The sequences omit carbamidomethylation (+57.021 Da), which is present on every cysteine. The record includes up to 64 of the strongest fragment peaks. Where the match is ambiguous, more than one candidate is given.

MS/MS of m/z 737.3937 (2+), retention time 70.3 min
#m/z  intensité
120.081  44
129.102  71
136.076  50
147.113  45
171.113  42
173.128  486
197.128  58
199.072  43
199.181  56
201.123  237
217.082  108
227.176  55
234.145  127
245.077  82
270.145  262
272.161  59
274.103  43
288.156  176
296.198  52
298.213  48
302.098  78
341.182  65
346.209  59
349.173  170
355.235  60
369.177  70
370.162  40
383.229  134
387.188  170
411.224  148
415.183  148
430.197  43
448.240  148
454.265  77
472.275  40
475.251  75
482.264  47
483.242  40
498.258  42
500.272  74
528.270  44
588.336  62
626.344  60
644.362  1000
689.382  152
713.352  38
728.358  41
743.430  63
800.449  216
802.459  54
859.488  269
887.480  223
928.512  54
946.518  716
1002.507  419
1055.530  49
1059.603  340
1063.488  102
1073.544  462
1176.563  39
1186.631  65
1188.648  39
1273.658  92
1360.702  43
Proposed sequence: LGN(deam)EISGLTLEQAK
Certainty: 99%
Other contenders: nothing close
Mods: deamidation on N3; Molecular formula: C63H108N16O24; Theoretical neutral mass: 1472.7722 Da; Matched intensity: 33%; Bonds covered: 12 of 13; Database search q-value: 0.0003; Protein match: 60S ribosomal protein L12 (KIW84_011434, A0A9D5BEX2); Residues: 97-110; Measured neutral mass: 1472.773 Da
Peak assignments: 129.102 y1-H2O+ | 147.113 y1+ | 171.113 b2+ | 201.123 y2-NH3+ | 272.161 internal GLT | 302.098 internal GN(deam)E | 346.209 y3+ | 387.188 a4+ | 415.183 b4+ | 475.251 y4+ | 500.272 a5+ | 528.270 b5+ | 588.336 y5+ | 689.382 y6+ | 802.459 y7+ | 859.488 y8+ | 928.512 y9-H2O+ | 946.518 y9+ | 1059.603 y10+ | 1188.648 y11+ | 1360.702 y13+

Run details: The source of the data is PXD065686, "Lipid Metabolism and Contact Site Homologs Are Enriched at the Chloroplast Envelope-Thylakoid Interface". Source organism: Lathyrus oleraceus. Recorded for this sample: material: chloroplast membrane fraction; extract: sucrose gradient membrane fraction, in-gel tryptic digest. The peptides come from proteins digested with trypsin. The data come from Orbitrap Eclipse.